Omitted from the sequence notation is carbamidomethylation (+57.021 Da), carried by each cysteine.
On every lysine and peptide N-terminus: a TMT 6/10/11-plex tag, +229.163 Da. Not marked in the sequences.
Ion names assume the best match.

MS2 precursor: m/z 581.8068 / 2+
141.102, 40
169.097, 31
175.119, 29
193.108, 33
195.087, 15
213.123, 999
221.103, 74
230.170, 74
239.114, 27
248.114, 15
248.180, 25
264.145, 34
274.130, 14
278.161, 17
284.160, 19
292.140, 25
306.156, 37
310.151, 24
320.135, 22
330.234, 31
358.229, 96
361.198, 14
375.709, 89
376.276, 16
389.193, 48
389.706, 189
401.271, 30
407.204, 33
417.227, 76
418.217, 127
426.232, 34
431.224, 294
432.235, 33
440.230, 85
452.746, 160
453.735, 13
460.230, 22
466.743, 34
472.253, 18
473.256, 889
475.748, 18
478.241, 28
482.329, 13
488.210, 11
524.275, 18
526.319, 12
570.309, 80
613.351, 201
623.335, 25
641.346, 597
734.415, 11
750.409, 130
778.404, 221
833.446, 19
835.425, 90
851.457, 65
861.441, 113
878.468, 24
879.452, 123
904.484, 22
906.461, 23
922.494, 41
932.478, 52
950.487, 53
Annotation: 213.12 = y(2) +PP, 284.16 = y(3) +A, 358.23 = b(1) +Q, 473.26 = b(2) +D, 570.31 = b(3) +P, 641.35 = b(4) +A, 778.40 = b(5) +H, 389.71 = b(5)++, 879.45 = b(6) +T, 440.23 = b(6)++, 950.49 = b(7) +A, 475.75 = b(7)++, 524.28 = b(8)++ +P, 623.34 = b(4)-H2O, 861.44 = b(6)-H2O, 431.22 = b(6)-H2O++, 932.48 = b(7)-H2O, 466.74 = b(7)-H2O++, 330.23 = a(1), 613.35 = a(4), 750.41 = a(5), 851.46 = a(6), 922.49 = a(7), 141.10 = internal PA-CO, 169.10 = internal PA, 221.10 = internal HT-H2O, 239.11 = internal HT, 292.14 = internal AHT-H2O, 306.16 = internal PAH, 310.15 = internal AHT, 407.20 = internal PAHT, 478.24 = internal PAHTA, 230.17 = whole tag
Putative peptide: QDPAHTAPP
Confidence in the match: 99%
Modified residues: only the fixed ones
Molecular formula: C48[13C]4H80N13[15N]O16
Monoisotopic mass: 1161.5981 Da
Matched intensity: 81%
Cleavages seen: 8 of 8
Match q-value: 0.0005
Source protein: Protein phosphatase 1 regulatory subunit 14A (Ppp1r14a, Q99MC0)
Location: 139-147
Taxon: Rattus norvegicus
Measured neutral mass: 1161.599 Da

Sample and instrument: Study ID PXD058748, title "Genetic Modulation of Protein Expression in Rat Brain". Taxonomy: Rattus norvegicus. Recorded for this sample: material: whole brain. Peptides were produced with trypsin as the protease. Precursors were fragmented using HCD; instrument: Orbitrap Fusion.